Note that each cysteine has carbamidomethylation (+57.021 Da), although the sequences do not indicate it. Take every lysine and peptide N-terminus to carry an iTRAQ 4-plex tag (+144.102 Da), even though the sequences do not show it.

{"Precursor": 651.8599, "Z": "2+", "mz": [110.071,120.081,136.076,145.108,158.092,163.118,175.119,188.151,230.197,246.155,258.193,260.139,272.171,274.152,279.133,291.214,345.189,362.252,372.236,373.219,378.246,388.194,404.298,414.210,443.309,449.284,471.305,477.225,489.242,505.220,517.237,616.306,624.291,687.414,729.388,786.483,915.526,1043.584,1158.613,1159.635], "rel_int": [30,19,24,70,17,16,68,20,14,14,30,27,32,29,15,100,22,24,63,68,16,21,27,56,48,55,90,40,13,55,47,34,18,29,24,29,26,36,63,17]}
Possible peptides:
1. DQEVLLQTGR | 99%
Modified residues: only the fixed ones; Theoretical neutral mass: 1301.7061 Da; Error: -0.7 ppm; Backbone bonds with an ion: 6 of 9; Measured neutral mass: 1301.705 Da; Order not shown by the fragments: L6-G9
Ions assigned:
145.108 → whole tag
175.119 → y1
517.237 → b3
1043.584 → y9
616.306 → b4
786.483 → y7
687.414 → y6
260.139 → b1
915.526 → y8
729.388 → b5
388.194 → b2
158.092 → y1-NH3
489.242 → a3

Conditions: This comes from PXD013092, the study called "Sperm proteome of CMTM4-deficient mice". The analysed material came from Mus musculus. Cmtm4 knockout mice made by CRISPR-Cas9 show male infertility. Sperm proteins from pooled knockout and wild-type mice were compared by iTRAQ-labelled quantitative proteomics. Recorded for this sample: material: sperm; itraq mix: Cmtm4 knockout and wild type. enzyme=trypsin. MS/MS acquired on Q Exactive.